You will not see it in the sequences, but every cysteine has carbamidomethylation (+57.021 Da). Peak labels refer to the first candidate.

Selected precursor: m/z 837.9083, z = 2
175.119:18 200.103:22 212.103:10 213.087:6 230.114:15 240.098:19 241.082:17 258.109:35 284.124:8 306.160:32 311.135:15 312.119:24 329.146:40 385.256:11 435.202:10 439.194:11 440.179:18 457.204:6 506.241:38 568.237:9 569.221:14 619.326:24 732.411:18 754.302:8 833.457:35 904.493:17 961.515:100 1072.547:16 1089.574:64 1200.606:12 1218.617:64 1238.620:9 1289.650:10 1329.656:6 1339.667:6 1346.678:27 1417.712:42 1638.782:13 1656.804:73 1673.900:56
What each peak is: 175.119 (y1); 306.160 (y2); 435.202 (y3); 506.241 (y4); 619.326 (y5); 732.411 (y6); 833.457 (y7); 904.493 (y8); 961.515 (y9); 1089.574 (y10); 1218.617 (y11); 1346.678 (y12); 1417.712 (y13); 258.109 (b2); 329.146 (b3); 457.204 (b4); 1072.547 (y10-NH3); 1200.606 (y11-H2O); 1329.656 (y12-NH3); 240.098 (b2-H2O); 241.082 (b2-NH3); 311.135 (b3-H2O); 312.119 (b3-NH3); 439.194 (b4-H2O); 440.179 (b4-NH3); 568.237 (b5-H2O); 569.221 (b5-NH3); 754.302 (b7-NH3); 230.114 (a2); 200.103 (int. AQ)
Proposed peptide: QEAQEQGATLIAEMR (confidence 0.99)
Calculated mass: 1673.8043 Da
Intensity explained: 79%
Taxon: Streptomyces rimosus

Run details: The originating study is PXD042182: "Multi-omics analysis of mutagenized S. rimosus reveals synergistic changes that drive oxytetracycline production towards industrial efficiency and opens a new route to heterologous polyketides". Species of origin: Streptomyces rimosus subsp. rimosus. Recorded for this sample: material: cells. The protein sample was treated with trypsin for digestion. Which instrument? Q Exactive HF. Note that fragments of known charge are reported as if singly charged.